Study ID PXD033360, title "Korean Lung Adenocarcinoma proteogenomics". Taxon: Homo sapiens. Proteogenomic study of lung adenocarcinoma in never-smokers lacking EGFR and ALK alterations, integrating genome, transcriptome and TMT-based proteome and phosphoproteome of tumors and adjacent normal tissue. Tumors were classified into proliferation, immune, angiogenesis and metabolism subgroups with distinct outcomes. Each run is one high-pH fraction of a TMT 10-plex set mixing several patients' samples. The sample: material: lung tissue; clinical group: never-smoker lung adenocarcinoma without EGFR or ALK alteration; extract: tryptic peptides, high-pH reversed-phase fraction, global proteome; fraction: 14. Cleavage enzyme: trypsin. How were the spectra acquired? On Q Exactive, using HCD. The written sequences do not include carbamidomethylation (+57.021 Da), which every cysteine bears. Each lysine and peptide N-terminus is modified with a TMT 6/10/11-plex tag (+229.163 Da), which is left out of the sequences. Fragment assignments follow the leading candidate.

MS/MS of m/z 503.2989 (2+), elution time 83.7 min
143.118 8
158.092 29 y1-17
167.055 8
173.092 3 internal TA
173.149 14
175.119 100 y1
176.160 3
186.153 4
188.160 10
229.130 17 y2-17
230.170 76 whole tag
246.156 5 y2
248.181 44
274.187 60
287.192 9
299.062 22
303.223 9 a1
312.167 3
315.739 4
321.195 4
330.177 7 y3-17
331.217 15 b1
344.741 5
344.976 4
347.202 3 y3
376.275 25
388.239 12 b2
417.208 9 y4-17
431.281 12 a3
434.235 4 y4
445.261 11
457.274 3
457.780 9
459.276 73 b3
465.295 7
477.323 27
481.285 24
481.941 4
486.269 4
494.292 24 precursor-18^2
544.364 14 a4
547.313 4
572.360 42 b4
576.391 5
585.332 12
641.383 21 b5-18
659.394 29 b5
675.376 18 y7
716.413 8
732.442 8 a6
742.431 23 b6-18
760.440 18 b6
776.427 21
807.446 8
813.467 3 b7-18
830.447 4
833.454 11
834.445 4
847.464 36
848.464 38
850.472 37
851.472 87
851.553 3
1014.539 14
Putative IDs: {"TGAISTAR": "very strong"}
Modified residues: only the fixed ones | Formula: C39[13C]4H77N12[15N]O14 | Calculated monoisotopic mass: 1004.5817 Da | Precursor error: +1.5 ppm | Explained intensity: 48% | Bond coverage: 7 of 7 | Protein: Sulfite oxidase, mitochondrial (SUOX, P51687) | Neutral mass: 1004.583 Da | Order taken from the database: none